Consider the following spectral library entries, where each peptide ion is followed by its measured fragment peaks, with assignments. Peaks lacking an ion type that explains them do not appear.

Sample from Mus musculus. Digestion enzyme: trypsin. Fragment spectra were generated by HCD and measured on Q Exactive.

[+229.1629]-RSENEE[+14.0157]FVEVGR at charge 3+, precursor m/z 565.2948
102.055 26 E immonium
112.087 12 R-NH3 immonium
120.081 67 F immonium
158.092 35 y1-NH3
175.119 80 y1
193.640 10 b1 2+
201.123 12 int(VE-CO)
215.114 22 y2-NH3
229.119 15 int(VE)
230.170 100 cleaved tag
232.140 12 y2
301.676 19 b3 2+
314.182 9 y3-NH3
331.209 61 y3
358.698 21 b4 2+
423.219 46 b5 2+
442.242 11 y4-H2O
460.251 33 y4
494.749 44 b6 2+
559.321 35 y5
568.283 44 b7 2+
585.320 15 b3-NH3
617.814 14 b8 2+
618.316 14 b8 2+ isotope
682.337 19 b9 2+
699.361 12 b4-NH3
706.389 32 y6
817.433 7 a5
828.404 21 b5-NH3
845.433 13 b5
849.444 10 y7
971.461 8 b6-NH3
988.489 11 b6
Conf.: high

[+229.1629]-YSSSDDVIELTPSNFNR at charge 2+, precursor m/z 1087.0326
112.087 2 R-NH3 immonium
120.081 3 F immonium
136.076 2 Y immonium
158.092 6 y1-NH3
175.119 22 y1
230.170 100 cleaved tag
299.135 2 int(PSN)
365.238 9 a1
393.234 13 b1
452.269 3 a2
480.266 7 b2
587.298 2 y10-NH3 2+
717.328 3 y6-NH3
734.357 11 y6
769.355 9 b5
835.397 8 y7
884.384 26 b6
948.487 6 y8
983.449 11 b7
1077.530 3 y9
1096.525 3 b8
1225.582 3 b9
1289.687 6 y11
Conf.: very high

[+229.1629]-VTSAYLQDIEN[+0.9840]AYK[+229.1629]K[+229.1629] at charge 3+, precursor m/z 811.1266
136.076 19 Y immonium
201.123 5 int(DI-CO)
229.118 4 int(DI)
230.170 100 cleaved tag
244.093 5 int(QD)
301.244 19 a1
329.239 17 b1
357.176 4 int(LQD)
376.276 27 y1
430.286 9 b2
448.802 4 y3 2+
484.321 34 y4 2+
499.308 4 b3-H2O
517.318 12 b3
541.834 5 y5 2+
560.360 4 a4
570.345 4 b4-H2O
588.355 25 b4
606.355 3 y6 2+
606.860 3 y6 2+ isotope
662.896 9 y7 2+
663.397 9 y7 2+ isotope
723.422 4 a5
733.533 7 y2
751.419 25 b5
864.502 11 b6
896.595 5 y3
967.636 8 y4
992.561 3 b7
1082.660 3 y5
1083.666 3 y5 isotope
1107.592 10 b8
1211.699 3 y6
1464.741 4 b11
Conf.: very high